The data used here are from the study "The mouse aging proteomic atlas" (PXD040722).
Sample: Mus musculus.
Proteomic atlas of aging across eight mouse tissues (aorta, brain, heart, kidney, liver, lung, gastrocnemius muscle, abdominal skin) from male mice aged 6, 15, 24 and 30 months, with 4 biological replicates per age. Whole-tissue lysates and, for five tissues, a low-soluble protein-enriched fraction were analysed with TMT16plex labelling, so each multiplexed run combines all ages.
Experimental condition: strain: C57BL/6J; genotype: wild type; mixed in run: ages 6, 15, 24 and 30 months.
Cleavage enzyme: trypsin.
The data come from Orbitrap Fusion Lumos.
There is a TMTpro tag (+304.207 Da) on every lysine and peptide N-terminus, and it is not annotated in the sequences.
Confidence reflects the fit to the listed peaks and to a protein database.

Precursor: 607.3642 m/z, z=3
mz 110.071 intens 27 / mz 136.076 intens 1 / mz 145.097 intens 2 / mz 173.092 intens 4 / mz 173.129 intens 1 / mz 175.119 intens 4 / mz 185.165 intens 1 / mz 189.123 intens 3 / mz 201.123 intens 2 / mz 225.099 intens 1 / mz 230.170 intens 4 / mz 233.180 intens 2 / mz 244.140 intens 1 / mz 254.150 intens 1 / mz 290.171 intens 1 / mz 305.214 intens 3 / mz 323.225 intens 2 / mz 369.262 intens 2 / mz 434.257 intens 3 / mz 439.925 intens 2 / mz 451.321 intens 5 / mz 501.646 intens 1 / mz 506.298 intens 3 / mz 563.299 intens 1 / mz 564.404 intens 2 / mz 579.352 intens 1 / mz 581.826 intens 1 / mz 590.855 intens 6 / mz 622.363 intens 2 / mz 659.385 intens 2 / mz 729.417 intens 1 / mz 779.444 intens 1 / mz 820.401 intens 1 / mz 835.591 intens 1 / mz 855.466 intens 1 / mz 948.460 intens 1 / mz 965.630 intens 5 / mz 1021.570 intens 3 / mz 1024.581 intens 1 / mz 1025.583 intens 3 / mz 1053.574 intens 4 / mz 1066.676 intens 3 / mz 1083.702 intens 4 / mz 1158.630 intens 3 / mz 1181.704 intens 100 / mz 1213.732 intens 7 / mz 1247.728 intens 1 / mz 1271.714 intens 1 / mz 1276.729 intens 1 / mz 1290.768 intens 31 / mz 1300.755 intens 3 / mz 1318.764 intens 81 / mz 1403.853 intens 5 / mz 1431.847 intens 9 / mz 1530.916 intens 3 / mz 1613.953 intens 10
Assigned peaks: 189.123 [y(2)], 290.171 [y(3)], 369.262 [b(1)(2+)], 965.630 [b(3)], 1066.676 [b(4)], 1181.704 [b(5)], 1318.764 [b(6)], 1431.847 [b(7)], 1530.916 [b(8)], 1300.755 [b(6)-18], 1613.953 [b(9)-18], 1290.768 [a(6)], 1403.853 [a(7)], 145.097 [internal TA-28], 173.092 [internal TA], 173.129 [internal VT-28], 201.123 [internal VT], 110.071 [H immonium], 305.214 [cleaved tag]
Candidates, best first:
1. KVETDHIVTAV (prob. 99%)
Elemental formula: C69[13C]14H140N16[15N]4O24
Monoisotopic mass: 1819.0700 Da
Precursor error: +0.4 ppm
Matched intensity: 78%
Backbone bonds with an ion: 8 of 10
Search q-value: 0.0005
Cleavage: one end was not made by the enzyme